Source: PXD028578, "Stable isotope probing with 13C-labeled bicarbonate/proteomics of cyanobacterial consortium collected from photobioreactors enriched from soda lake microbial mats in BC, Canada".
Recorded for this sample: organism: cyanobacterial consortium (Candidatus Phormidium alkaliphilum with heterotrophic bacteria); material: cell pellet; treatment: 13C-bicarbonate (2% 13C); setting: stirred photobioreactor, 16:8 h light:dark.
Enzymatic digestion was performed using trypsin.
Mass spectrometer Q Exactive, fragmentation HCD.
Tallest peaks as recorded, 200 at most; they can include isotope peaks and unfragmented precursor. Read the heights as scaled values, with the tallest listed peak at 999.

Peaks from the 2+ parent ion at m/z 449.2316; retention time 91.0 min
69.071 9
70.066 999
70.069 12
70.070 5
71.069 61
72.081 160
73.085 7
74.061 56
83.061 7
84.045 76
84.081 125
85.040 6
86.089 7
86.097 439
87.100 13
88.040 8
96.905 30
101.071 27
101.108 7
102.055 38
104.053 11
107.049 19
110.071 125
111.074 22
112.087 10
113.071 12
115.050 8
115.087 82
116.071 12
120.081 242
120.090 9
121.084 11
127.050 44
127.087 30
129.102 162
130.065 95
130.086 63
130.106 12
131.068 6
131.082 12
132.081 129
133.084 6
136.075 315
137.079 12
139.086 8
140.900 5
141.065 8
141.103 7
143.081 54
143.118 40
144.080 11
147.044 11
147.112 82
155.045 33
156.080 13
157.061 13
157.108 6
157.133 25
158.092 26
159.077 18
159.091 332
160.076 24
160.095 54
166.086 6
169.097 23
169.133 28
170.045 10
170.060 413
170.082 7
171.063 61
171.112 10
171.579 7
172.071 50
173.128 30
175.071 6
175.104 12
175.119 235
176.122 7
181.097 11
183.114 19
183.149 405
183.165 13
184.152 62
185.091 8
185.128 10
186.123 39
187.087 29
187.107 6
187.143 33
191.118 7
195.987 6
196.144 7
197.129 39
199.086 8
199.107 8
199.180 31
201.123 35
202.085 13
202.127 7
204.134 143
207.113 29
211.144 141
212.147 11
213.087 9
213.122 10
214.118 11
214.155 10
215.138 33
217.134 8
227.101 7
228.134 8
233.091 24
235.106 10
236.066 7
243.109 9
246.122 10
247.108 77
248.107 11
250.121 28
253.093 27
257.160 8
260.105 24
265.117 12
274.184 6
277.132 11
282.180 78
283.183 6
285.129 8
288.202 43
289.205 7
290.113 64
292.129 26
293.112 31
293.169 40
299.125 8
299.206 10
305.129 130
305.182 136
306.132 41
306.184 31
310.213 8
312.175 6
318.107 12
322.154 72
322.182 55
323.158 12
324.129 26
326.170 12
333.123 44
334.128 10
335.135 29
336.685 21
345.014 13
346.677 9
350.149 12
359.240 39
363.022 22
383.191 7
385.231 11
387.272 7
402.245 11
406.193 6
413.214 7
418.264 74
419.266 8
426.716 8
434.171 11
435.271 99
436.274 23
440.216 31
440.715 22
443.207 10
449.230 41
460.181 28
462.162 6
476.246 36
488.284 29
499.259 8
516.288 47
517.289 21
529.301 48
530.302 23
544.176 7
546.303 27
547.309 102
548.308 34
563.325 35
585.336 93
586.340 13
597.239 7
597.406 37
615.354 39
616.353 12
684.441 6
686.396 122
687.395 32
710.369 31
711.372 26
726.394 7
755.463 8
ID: WYELTGK at M+1
Confidence: 0.90
Runners-up: n/a
Chemical formula: C43H61N9O12; Theoretical neutral mass: 895.4440 Da; Explained intensity: 30%; Cleavages seen: 6 of 6; Measured neutral mass: 896.449 Da (M+1 peak); Residues the ladder does not order: none
Explained peaks: 147.112 -> y1, 204.134 -> y2, 305.182 -> y3, 418.264 -> y4, 547.309 -> y5, 710.369 -> y6, 350.149 -> b2, 129.102 -> y1-H2O, 130.086 -> y1-NH3, 186.123 -> y2-H2O, 187.107 -> y2-NH3, 201.123 -> y4-NH3²⁺, 529.301 -> y5-H2O, 322.154 -> a2, 440.216 -> p-NH3²⁺, 406.193 -> YEL internal, 74.061 -> imm T, 84.045 -> imm E-H2O, 84.081 -> imm K-NH3, 86.097 -> imm L/I, 101.108 -> imm K, 102.055 -> imm E, 136.075 -> imm Y, 159.091 -> imm W, 87.100 -> imm L/I M+1, 130.106 -> y1-H2O M+1, 137.079 -> imm Y M+1, 160.095 -> imm W M+1, 306.184 -> y3 M+1, 323.158 -> a2 M+1, 419.266 -> y4 M+1, 440.715 -> p-NH3²⁺ M+1, 530.302 -> y5-H2O M+1, 548.308 -> y5 M+1, 711.372 -> y6 M+1
Likely also present: GNYQLFR [z=2] - 172.071 -> b2, 175.119 -> y1, 335.135 -> b3, 435.271 -> y3, 563.325 -> y4, 726.394 -> y5